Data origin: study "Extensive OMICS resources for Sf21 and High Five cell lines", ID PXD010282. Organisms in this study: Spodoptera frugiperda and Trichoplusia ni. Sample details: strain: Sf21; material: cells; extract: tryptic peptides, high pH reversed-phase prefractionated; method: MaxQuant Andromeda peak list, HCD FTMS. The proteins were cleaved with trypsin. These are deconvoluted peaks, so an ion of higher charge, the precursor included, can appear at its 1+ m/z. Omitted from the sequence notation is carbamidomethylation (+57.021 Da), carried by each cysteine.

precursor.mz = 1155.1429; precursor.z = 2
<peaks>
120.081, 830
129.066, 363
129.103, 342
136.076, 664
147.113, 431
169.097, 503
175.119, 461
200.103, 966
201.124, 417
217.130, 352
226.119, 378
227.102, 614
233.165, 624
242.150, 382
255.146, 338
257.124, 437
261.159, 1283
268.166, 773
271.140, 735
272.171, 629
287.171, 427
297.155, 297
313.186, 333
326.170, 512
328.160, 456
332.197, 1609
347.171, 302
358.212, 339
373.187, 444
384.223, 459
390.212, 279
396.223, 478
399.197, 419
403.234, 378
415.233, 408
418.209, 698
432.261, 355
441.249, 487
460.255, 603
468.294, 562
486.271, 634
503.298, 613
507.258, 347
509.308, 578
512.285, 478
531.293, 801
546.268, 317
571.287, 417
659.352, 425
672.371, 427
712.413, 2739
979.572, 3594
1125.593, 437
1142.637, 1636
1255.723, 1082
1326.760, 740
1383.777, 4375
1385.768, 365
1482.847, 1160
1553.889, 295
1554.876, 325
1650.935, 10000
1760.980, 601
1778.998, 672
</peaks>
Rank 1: LFAAGAQPAVGALYPAVPFPVPR
Conf.: 0.99
Modified residues: none | Elemental formula: C112H169N27O26 | Precursor mass error: -0.8 ppm | Bonds covered: 17 of 22 | Measured neutral mass: 2308.271 Da
Peak annotations: 1650.94 -> y16, 1383.78 -> y13, 979.57 -> y9, 712.41 -> y6, 1142.64 -> y10, 332.20 -> b3, 261.16 -> b2, 1482.85 -> y14, 1255.72 -> y11, 200.10 -> internal-AQ, 120.08 -> imm(F), 531.29 -> b6, 268.17 -> internal-PAV, 1326.76 -> y12, 271.14 -> internal-AAGA, 1779.00 -> y17, 136.08 -> imm(Y), 272.17 -> y2, 233.17 -> a2, 503.30 -> a6, 460.26 -> b5, 509.31 -> internal-PAVGAL, 468.29 -> y4, 169.10 -> internal-PA, 441.25 -> internal-VPFP, 396.22 -> internal-QPAV, 512.29 -> internal-PAVPF, 175.12 -> y1, 328.16 -> internal-AGAQ, 257.12 -> internal-GAQ, 659.35 -> b7, 415.23 -> internal-AVPF, 242.15 -> internal-GAL, 226.12 -> internal-QP, 403.23 -> b4, 129.07 -> internal-AG, 432.26 -> a5, 255.15 -> y2-NH3, 347.17 -> internal-FAAG, 297.16 -> internal-AQP, 1553.89 -> y15